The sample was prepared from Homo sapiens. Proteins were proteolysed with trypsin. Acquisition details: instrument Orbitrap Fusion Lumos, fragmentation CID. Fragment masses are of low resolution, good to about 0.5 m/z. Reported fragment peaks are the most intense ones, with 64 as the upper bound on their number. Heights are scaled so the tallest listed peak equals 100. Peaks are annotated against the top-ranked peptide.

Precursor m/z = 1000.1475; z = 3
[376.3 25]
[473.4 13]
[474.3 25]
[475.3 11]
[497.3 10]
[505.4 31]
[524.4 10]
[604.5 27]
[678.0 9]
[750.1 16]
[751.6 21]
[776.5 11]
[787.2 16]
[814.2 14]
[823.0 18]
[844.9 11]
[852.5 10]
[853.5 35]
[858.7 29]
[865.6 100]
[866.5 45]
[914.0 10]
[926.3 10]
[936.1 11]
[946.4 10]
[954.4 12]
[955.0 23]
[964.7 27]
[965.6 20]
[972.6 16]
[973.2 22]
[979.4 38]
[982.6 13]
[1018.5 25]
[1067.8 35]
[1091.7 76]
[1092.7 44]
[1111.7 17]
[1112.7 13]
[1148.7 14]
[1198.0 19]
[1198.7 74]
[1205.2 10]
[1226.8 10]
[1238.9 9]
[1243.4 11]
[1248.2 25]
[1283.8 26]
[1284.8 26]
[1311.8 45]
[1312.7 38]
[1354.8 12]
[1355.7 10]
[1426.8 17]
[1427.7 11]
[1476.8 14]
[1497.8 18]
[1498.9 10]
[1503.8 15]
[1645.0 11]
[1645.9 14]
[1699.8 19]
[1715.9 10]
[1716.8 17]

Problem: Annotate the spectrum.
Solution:
ion	m/z
y1	376.3
b2	474.3
y2	505.4
y3	604.5
y10^2	678.0
y11^2 or y4	751.6
b5	776.5
y12^2	787.2
b13-H2O^2	814.2
b13^2	823.0
b14^2	858.7
y5	865.6
y5 13C	866.5
y14^2	926.3
y15^2	954.4
y6	964.7
y6 13C	965.6
b18^2	1067.8
b8	1091.7
b8 13C	1092.7
y7	1111.7
y7 13C	1112.7
b9	1148.7
b20^2	1198.0
y8	1226.8
y9	1283.8
y9 13C	1284.8
b10	1311.8
b10 13C	1312.7
y10	1354.8
y10 13C	1355.7
b11	1426.8
b11 13C	1427.7
b12	1497.8
b12 13C	1498.9
b14	1715.9

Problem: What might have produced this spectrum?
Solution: (tmt)-IMQSSSEVGYDAM(ox)AGDFVNM(ox)VEK(tmt) (99%)

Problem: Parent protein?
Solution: 60 kDa heat shock protein, mitochondrial (HSPD1, P10809), residues 494 to 516.